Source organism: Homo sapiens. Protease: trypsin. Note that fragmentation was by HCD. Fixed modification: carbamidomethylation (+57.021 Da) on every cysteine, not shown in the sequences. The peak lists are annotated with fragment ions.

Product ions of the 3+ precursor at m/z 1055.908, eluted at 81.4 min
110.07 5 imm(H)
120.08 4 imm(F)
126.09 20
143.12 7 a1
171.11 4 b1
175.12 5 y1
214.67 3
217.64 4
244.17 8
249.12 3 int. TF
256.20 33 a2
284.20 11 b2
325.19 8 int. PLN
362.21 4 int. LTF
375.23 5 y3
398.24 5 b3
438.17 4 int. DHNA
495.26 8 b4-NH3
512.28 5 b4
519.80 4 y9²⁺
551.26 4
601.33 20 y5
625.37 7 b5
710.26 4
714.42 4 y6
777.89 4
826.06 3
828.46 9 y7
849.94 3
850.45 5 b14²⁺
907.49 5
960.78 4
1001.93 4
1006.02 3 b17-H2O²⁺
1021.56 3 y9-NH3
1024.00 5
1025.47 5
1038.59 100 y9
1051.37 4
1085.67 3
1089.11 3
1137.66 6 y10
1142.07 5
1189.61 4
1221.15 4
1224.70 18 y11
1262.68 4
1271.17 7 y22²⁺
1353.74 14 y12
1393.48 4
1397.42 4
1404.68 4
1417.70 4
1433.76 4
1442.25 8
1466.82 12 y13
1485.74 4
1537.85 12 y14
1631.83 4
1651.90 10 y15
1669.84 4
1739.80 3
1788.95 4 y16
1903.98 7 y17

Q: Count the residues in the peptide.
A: Residue count: 27.

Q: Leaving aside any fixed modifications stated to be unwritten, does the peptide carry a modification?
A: Yes; acetylation on the N-terminus.

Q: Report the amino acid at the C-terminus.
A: Arginine, i.e. R.

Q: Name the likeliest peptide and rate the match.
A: (+42.01)-KLNNLTFLYLDHNALESVPLNLPESLR (98%)

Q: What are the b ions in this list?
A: b1, b2, b3, b4, b5 and b14.

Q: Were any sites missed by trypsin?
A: The enzyme failed to cut after K1, giving a count of 1.